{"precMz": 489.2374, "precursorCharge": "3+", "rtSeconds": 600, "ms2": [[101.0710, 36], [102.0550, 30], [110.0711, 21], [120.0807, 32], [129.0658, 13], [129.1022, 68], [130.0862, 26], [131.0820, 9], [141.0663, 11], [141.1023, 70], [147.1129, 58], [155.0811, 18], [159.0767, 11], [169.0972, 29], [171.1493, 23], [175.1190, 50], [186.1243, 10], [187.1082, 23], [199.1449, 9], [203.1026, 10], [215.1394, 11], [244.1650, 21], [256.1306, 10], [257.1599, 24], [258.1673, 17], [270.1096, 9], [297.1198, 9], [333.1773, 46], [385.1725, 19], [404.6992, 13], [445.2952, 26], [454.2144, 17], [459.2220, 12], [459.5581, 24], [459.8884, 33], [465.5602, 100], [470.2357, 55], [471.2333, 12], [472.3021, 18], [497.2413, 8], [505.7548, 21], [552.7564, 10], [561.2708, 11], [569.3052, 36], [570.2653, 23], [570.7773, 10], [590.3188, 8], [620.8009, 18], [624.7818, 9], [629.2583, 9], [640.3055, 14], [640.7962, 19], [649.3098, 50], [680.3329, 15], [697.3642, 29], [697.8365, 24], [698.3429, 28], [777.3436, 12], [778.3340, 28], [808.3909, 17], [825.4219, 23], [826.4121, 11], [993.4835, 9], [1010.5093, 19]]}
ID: APGTEGQQQVHGEK
Probability: 0.99
Alternative assignments: nothing close
PTMs: none
Calculated monoisotopic mass: 1464.6957 Da
Mass error: -3.6 ppm
Explained intensity: 65%
Bond coverage: 10 of 13
Residues whose order the peaks leave open: T4-E5, G6-Q7, G12-E13
Ions assigned:
* 147.1129 = y1+
* 333.1773 = y3+
* 470.2357 = y4+
* 569.3052 = y5+
* 697.3642 = y6+
* 825.4219 = y7+
* 1010.5093 = y9+
* 505.7548 = y9++
* 620.8009 = y11++
* 649.3098 = y12++
* 697.8365 = y13++
* 465.5602 = y13+++
* 169.0972 = b2+
* 129.1022 = y1-H2O+
* 130.0862 = y1-NH3+
* 680.3329 = y6-NH3+
* 808.3909 = y7-NH3+
* 404.6992 = y7-NH3++
* 993.4835 = y9-NH3+
* 497.2413 = y9-NH3++
* 561.2708 = y10-H2O++
* 640.3055 = y12-H2O++
* 640.7962 = y12-NH3++
* 141.1023 = a2+
* 131.0820 = int. GT-CO
* 141.0663 = int. GT-H2O
* 155.0811 = int. PG
* 159.0767 = int. GT
* 256.1306 = int. PGT
* 385.1725 = int. PGTE
* 101.0710 = immonium Q
* 102.0550 = immonium E
* 110.0711 = immonium H
* 698.3429 = y13++ iso1

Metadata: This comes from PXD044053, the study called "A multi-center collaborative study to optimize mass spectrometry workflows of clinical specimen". The biological material was derived from Homo sapiens. Enzyme: trypsin. Fragmentation type: HCD.